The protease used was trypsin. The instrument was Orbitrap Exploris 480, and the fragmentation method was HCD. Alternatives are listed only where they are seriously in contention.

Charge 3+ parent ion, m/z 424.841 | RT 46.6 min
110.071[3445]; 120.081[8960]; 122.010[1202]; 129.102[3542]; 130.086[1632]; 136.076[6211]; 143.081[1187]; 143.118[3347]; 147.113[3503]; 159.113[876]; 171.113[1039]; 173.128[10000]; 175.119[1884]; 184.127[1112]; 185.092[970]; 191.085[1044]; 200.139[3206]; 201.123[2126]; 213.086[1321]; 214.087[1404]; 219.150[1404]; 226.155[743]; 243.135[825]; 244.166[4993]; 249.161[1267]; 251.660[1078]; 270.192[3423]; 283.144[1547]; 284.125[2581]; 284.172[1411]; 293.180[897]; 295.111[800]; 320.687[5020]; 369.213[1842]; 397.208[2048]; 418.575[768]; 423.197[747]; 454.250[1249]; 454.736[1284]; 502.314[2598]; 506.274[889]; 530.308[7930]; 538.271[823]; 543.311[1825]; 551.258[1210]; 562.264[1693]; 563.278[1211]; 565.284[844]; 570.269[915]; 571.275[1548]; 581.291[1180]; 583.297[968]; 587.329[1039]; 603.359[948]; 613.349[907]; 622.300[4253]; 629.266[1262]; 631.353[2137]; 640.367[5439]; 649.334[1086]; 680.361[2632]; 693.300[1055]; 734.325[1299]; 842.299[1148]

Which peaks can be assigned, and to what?
m/z 173.128: a2
m/z 136.076: imm(Y)
m/z 129.102: y1-18
m/z 147.113: y1
m/z 110.071: imm(H)
m/z 201.123: b2
m/z 562.264: y4
m/z 130.086: y1-17
m/z 284.172: y2
m/z 842.299: y6
m/z 693.300: y5

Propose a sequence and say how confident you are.
SLETC[+45.9877]MYDHK [99%]